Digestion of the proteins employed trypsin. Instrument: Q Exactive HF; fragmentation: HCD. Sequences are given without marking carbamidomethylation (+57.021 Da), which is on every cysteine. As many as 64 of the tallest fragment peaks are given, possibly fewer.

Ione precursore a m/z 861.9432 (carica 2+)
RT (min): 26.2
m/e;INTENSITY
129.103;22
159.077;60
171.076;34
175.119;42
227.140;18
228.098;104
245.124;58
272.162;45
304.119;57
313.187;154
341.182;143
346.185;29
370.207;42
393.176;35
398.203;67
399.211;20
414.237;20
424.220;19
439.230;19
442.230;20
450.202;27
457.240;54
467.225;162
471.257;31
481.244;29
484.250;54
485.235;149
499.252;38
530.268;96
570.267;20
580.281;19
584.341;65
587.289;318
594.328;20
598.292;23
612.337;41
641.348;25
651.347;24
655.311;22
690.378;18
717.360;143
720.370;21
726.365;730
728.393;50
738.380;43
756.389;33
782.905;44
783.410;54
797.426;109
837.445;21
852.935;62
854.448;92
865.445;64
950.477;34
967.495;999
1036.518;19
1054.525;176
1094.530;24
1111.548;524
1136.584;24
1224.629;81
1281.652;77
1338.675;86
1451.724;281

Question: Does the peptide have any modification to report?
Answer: Yes, it has oxidation on P4 and oxidation on P10.

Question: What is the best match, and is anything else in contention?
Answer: TGLP(ox)GGLGSP(ox)GPIGPSGNR
Estimated confidence: probable
Alternative assignments: none in contention

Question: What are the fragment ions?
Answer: b2 at 159.08, P(ox)G internal at 171.08, y1 at 175.12, LP(ox) internal at 227.14, P(ox)GG internal at 228.10, b3 at 272.16, GLP(ox)G internal at 341.18, y3 at 346.19, P(ox)GGLG internal at 398.20, a5 at 414.24, b5-H2O at 424.22, b5 at 442.23, a6 at 471.26, b6-H2O at 481.24, y10(2+) at 484.25, P(ox)GGLGS internal at 485.24, b6 at 499.25, y5 at 530.27, y6-NH3 at 570.27, a7 at 584.34, y6 at 587.29, b7-H2O at 594.33, b7 at 612.34, b8-H2O at 651.35, y16-H2O(2+) at 717.36, y16(2+) at 726.37, a9 at 728.39, b9-H2O at 738.38, b9 at 756.39, y17(2+) at 782.91, y17(2+) isotope at 783.41, y8 at 797.43, prec-H2O(2+) at 852.94, y9 at 854.45, y10-NH3 at 950.48, y10 at 967.50, y11-H2O at 1036.52, y11 at 1054.53, y12-NH3 at 1094.53, y12 at 1111.55, b13 at 1136.58, y13 at 1224.63, y14 at 1281.65, y15 at 1338.68, y16 at 1451.72

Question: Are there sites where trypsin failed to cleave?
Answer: It has none.

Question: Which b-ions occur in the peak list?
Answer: b2, b3, b5, b6, b7, b9 and b13.

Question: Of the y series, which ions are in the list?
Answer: y1, y3, y5, y6, y8, y9, y10, y11, y12, y13, y14, y15, y16 and y17.

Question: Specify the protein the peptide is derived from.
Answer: Uncharacterized protein (PMEA_00014103, A0AAU9WZH1, Pocillopora meandrina), residues 482 to 500.